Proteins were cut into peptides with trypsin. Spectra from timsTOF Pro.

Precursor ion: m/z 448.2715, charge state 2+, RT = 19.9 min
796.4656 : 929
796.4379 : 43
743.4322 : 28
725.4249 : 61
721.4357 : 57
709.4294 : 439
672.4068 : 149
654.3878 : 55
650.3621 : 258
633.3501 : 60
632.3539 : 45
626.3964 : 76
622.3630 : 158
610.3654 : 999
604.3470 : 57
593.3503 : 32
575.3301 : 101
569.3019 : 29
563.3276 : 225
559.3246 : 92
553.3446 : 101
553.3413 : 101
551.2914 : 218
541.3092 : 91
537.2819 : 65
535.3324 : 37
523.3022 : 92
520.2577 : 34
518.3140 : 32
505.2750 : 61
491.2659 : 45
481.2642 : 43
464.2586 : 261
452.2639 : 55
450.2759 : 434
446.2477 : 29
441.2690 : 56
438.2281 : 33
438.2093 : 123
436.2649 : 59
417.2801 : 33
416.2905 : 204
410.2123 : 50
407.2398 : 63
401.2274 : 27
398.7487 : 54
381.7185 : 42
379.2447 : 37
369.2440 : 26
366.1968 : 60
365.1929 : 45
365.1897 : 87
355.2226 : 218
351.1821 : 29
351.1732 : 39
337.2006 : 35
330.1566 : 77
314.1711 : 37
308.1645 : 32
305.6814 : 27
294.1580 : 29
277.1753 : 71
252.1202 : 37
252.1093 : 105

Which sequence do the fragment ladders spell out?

The 2+ precursor at m/z 448.2715 corresponds to a neutral mass of 894.528 Da.

y series from the C-terminal end, starting value H2O + H+ (19.018):
y 416.2905: +397.2727 = a gap of unknown composition
y 553.3446: +137.0541 = H
y 610.3654: +57.0208 = G
y 709.4294: +99.0640 = V
y 796.4656: +87.0362 = S
Subtracting the last y ion from MH+: 99.07 = V

The b ladder begins at 1.007 (a proton) and is read from the N-terminus:
b 537.2819: +536.2746 = a gap of unknown composition
b 650.3621: +113.0802 = L/I
MH+ less water exceeds the last b ion by 227.16, corresponding to a mass that would fit K + V

Between the cleavages of b 537.2819 and y 416.2905, by the precursor mass: 57.03 = G

These singly charged ions give only part of the sequence: VSVGHGL[227.16]. L stands for leucine or isoleucine, which have the same mass.

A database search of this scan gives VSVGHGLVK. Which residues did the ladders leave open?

VK weighs 227.163, for the gap of 227.16.
Whole peptide: calculated 894.529 Da, measured 894.528.

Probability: 99%
Assigned peaks: y4 (416.2905); y5 (553.3446); y5^2 (277.1753); y6 (610.3654); y6^2 (305.6814); y7 (709.4294); y7^2 (355.2226); y8 (796.4656); b6 (537.2819); b7 (650.3621); y6-NH3 (593.3503); b7-H2O (632.3539); a7 (622.3630); int(GHG) (252.1093); int(VGH) (294.1580); int(GHGL) (365.1929); int(HGLV) (407.2398)